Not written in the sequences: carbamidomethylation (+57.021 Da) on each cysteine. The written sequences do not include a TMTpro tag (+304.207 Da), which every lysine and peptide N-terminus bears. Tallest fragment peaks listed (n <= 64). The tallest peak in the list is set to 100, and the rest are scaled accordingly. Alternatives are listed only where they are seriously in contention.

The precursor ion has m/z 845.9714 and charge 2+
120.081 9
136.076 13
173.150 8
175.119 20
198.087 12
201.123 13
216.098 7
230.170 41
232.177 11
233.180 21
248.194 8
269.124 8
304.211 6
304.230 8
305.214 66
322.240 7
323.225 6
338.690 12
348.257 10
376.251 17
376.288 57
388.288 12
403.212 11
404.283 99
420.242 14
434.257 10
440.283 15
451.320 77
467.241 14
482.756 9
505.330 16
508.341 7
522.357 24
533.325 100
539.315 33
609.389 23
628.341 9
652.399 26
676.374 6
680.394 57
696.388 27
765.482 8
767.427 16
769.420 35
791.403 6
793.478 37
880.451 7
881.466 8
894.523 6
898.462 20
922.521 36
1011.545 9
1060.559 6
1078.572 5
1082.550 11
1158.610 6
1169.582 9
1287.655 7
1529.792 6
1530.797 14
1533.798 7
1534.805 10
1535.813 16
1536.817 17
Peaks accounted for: 120.081 -> immonium F, 305.214 -> cleaved tag, 376.288 -> a1, 404.283 -> b1, 451.320 -> y1, 505.330 -> a2, 522.357 -> y2, 533.325 -> b2, 609.389 -> y3, 652.399 -> a3, 680.394 -> b3, 765.482 -> a4, 769.420 -> y4, 793.478 -> b4, 880.451 -> y5-H2O, 894.523 -> a5, 898.462 -> y5, 922.521 -> b5, 1011.545 -> y6, 1082.550 -> b6, 1158.610 -> y7, 1169.582 -> b7, 1287.655 -> y8
ID: VEFLECSAK
Estimated confidence: high
Mods: only the fixed ones
Molecular formula: C63[13C]14H125N13[15N]4O22S
Theoretical neutral mass: 1689.9257 Da
Precursor error: +1.5 ppm
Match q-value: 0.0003
Observed mass: 1689.928 Da
Order not shown by the fragments: none

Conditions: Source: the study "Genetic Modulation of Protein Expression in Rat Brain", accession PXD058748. Sample: Rattus norvegicus. Conditions of this sample: material: whole brain. Digested with trypsin. Instrument = Orbitrap Fusion; fragmentation = HCD.